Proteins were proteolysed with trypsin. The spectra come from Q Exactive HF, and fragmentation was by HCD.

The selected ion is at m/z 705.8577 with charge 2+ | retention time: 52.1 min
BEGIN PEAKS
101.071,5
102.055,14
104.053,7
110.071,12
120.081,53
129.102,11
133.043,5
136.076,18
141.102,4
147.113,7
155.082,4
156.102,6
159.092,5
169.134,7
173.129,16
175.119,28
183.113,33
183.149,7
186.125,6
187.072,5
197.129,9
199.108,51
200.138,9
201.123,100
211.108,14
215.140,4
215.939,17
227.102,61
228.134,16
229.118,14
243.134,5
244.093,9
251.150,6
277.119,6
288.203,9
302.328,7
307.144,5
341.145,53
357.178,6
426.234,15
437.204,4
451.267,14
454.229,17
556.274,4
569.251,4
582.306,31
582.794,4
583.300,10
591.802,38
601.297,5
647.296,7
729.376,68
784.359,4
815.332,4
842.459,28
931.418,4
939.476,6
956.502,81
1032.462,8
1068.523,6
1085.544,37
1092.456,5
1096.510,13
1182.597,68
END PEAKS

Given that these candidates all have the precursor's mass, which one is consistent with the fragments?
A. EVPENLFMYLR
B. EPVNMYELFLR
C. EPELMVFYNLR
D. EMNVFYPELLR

The answer is EVPENLFMYLR, option A. Count of matched b and y ions: 12 for A, 4 for B, 3 for C and 2 for D.

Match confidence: high, 99%
Peaks accounted for: 102.055 -> a1 | 104.053 -> immonium M | 120.081 -> immonium F | 136.076 -> immonium Y | 169.134 -> internal-VP-28 | 175.119 -> y1 | 197.129 -> internal-VP | 199.108 -> internal-PE-28 | 200.138 -> internal-NL-28 | 201.123 -> a2 | 211.108 -> b2-18 | 227.102 -> internal-PE | 228.134 -> internal-NL | 229.118 -> b2 | 244.093 -> internal-EN | 288.203 -> y2 | 341.145 -> internal-PEN | 357.178 -> internal-ENL | 437.204 -> b4-18 | 451.267 -> y3 | 454.229 -> internal-PENL | 569.251 -> b5 | 582.306 -> y4 | 582.794 -> y9-18^2 | 591.802 -> y9^2 | 601.297 -> internal-PENLF | 729.376 -> y5 | 842.459 -> y6 | 939.476 -> y7-17 | 956.502 -> y7 | 1068.523 -> y8-17 | 1085.544 -> y8 | 1182.597 -> y9